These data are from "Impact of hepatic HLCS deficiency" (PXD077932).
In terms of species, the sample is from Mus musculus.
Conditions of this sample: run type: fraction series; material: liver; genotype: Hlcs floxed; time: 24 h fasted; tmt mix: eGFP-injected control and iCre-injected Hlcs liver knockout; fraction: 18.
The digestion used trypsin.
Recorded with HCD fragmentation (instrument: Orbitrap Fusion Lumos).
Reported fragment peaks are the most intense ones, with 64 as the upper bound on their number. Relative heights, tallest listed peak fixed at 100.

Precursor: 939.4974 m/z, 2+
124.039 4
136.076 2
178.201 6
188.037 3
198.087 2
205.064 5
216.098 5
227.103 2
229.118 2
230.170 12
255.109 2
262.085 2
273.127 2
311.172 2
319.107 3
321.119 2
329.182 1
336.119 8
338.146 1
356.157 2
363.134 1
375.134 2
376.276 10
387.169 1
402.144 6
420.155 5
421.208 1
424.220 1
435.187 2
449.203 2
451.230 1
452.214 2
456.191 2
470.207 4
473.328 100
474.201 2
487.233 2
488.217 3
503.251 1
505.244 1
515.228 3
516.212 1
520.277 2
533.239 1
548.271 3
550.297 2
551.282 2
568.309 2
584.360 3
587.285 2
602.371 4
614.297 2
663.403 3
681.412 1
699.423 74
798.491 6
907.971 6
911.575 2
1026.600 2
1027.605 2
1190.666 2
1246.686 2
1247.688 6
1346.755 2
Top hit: GM(ox)NTLVGYDLVPEPK(tmt)
Est. probability: 99%
Mods: oxidation on M2 and a TMT 6/10/11-plex tag on K15 | Theoretical neutral mass: 1876.9807 Da | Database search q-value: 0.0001 | Neutral mass: 1876.980 Da
Fragment matches:
124.039 4 ?
136.076 2 immonium Y
178.201 6 ?
188.037 3 ?
198.087 2 internal NT-H2O
205.064 5 b(2)
216.098 5 internal NT
227.103 2 internal PE
229.118 2 internal DL
230.170 12 intact tag
255.109 2 b(3)-CH4SO
262.085 2 internal M(ox)N
273.127 2 ?
311.172 2 internal NTL-H2O
319.107 3 b(3)
321.119 2 ?
329.182 1 internal NTL
336.119 8 internal GYD
338.146 1 ?
356.157 2 b(4)-CH4SO
363.134 1 internal M(ox)NT
375.134 2 ?
376.276 10 y(1)
387.169 1 ?
402.144 6 b(4)-H2O
420.155 5 b(4)
421.208 1 ?
424.220 1 ?
435.187 2 internal VGYD
449.203 2 internal GYDL
451.230 1 ?
452.214 2 ?
456.191 2 ?
470.207 4 ?
473.328 100 y(2)
474.201 2 ?
487.233 2 ?
488.217 3 ?
503.251 1 ?
505.244 1 a(5)
515.228 3 b(5)-H2O
516.212 1 b(5)-NH3
520.277 2 ?
533.239 1 b(5)
548.271 3 ?
550.297 2 ?
551.282 2 ?
568.309 2 b(6)-CH4SO
584.360 3 y(3)-H2O
587.285 2 ?
602.371 4 y(3)
614.297 2 b(6)-H2O
663.403 3 ?
681.412 1 y(4)-H2O
699.423 74 y(4)
798.491 6 y(5)
907.971 6 ?
911.575 2 y(6)
1026.600 2 y(7)
1027.605 2 y(7) M+1
1190.666 2 ?
1246.686 2 y(9)
1247.688 6 ?
1346.755 2 ?